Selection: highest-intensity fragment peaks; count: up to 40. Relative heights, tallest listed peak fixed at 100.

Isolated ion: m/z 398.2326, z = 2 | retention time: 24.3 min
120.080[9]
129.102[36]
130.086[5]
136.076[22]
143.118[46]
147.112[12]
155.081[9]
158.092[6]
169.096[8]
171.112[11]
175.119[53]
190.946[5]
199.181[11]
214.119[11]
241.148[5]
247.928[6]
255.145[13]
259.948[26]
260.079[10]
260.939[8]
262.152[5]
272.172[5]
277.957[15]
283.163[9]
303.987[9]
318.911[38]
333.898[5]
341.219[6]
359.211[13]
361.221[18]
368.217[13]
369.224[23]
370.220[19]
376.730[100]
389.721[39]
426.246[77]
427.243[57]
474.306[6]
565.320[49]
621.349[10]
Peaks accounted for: {"y4": 426.246, "b4": 427.243, "y1": 175.119, "y5-17": 565.320, "p-17(2+)": 389.721, "y3": 369.224, "b3": 370.220, "y2-17": 255.145, "b2": 214.119, "b6": 621.349, "internal GP": 155.081, "y5-17(2+)": 283.163, "y1-17": 158.092, "y2": 272.172}
Peptide: [+43.0058]-GIRGPPR
Reliability: fairly high
Molecular formula: C33H58N14O9; Intensity explained: 46%; Bonds covered: 5 of 6; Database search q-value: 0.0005; Neutral mass: 794.451 Da; Residues whose order the peaks leave open: G1-I2

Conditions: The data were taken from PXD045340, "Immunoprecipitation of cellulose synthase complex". Species sampled: Arabidopsis thaliana. Experimental condition: material: seedlings; genotype: expressing LTi6b-GFP; treatment: control bait LTi6b-GFP; time: 10 days old; extract: GFP-Trap immunoprecipitation, on-bead trypsin digest. Protease used: trypsin. Note that the data were acquired on Q Exactive with HCD fragmentation.